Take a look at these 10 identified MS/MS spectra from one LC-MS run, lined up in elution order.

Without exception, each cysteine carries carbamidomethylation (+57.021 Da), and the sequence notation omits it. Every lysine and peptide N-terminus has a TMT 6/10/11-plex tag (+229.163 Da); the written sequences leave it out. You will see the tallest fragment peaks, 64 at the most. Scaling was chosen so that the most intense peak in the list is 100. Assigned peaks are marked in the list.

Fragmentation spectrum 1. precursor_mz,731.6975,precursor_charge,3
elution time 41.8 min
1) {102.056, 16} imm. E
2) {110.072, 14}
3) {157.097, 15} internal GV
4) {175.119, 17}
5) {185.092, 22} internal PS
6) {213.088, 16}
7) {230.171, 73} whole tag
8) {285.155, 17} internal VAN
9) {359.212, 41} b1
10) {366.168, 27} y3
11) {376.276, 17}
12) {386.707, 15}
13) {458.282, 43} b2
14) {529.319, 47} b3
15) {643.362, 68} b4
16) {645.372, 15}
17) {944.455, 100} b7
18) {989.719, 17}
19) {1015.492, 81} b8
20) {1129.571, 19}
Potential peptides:
1. EVANEGDALVAGGVSQTPSY [0.90]
Calculated mass: 2192.0800 Da; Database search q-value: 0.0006; Organism: Danio rerio

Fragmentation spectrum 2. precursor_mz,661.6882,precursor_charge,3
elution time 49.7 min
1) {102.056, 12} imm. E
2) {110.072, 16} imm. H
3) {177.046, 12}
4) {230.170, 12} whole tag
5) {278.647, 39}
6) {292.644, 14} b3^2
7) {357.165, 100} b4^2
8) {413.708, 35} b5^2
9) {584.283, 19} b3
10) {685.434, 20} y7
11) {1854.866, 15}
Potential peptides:
1. CGHELANSTVGILGLGR [0.90]
Calculated mass: 1982.0570 Da; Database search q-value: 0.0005; Organism: Danio rerio

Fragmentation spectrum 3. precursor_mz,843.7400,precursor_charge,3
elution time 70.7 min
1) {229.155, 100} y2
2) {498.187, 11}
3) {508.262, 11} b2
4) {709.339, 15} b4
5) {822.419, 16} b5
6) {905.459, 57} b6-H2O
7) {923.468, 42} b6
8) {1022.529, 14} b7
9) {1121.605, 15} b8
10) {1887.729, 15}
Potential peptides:
1. YDNSLTVVSNASCTTNCLAPL [0.90]
Calculated mass: 2528.2090 Da; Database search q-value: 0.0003; Organism: Danio rerio

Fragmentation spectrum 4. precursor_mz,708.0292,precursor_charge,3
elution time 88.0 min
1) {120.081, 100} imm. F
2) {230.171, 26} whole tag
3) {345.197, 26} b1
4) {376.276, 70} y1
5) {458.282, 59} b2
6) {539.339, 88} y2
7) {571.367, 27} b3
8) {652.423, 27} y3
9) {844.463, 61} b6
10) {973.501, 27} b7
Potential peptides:
1. DIITGDEM(ox)FSDIYK isolated at M+1 [0.99]
Calculated mass: 2120.0753 Da; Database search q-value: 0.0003; Organism: Danio rerio

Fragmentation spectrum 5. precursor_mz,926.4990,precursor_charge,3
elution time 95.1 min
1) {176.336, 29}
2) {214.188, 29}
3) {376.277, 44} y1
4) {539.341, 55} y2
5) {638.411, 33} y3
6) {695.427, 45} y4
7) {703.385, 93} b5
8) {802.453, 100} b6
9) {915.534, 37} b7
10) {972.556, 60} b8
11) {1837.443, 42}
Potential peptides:
1. ESVGTVIGIDLGTTYSCVGVYK isolated at M+1 [0.90]
Calculated mass: 2775.4770 Da; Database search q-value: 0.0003; Organism: Danio rerio

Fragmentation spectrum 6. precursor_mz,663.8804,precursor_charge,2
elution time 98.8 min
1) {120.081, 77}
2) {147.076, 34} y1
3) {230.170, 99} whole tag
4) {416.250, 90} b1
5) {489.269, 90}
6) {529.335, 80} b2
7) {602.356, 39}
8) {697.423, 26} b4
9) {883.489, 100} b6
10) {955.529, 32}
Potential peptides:
1. WLPAGEALLQ [0.99]
Calculated mass: 1325.7546 Da; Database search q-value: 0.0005

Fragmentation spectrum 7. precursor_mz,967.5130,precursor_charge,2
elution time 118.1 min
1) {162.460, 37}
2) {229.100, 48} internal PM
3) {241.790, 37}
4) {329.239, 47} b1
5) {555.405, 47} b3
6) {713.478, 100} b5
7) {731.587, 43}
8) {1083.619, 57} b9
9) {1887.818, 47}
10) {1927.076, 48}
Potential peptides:
1. VIISAPSADAPMFVMGV [0.85]
2. anything else [0.15]
Calculated mass: 1933.0256 Da; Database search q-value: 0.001; Organism: Danio rerio

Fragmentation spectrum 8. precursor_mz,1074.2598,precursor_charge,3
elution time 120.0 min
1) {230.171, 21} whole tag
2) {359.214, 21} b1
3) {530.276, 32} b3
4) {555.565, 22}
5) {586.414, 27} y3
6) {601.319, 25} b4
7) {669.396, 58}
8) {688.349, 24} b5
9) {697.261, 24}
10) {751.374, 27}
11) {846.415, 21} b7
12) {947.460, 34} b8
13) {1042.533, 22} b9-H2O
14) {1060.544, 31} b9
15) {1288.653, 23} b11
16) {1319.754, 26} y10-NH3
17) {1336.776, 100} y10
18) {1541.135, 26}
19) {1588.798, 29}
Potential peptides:
1. EGNASGTTLLDALDAILPPSRPTDKPL [0.90]
Calculated mass: 3219.7757 Da; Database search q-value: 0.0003; Organism: Danio rerio

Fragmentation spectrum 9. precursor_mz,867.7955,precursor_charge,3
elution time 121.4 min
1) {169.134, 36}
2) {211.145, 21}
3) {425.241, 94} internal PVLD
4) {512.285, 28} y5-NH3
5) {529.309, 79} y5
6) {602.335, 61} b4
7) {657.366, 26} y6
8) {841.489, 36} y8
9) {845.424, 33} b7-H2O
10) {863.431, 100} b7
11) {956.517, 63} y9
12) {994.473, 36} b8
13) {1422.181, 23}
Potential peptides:
1. DGSISSSMPVLDLIDAIQPGSIR isolated at M+1 [0.90]
Calculated mass: 2599.3730 Da; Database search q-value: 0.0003; Organism: Danio rerio

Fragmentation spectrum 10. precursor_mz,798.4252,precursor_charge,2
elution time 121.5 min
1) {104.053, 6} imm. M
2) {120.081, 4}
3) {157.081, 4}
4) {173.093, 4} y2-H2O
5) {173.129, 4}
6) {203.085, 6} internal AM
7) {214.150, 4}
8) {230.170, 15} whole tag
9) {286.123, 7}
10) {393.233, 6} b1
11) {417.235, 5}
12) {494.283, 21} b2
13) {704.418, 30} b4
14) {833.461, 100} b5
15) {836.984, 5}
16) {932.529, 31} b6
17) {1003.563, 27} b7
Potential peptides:
1. YTPLEVAMATVTA [0.99]
Calculated mass: 1594.8479 Da; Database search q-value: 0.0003; Organism: Danio rerio

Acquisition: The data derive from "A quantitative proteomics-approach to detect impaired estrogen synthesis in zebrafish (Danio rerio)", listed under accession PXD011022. The sample was taken from Danio rerio. The sample: material: liver; time: 21 days exposure. Protease used: trypsin. The peptides were measured on Q Exactive.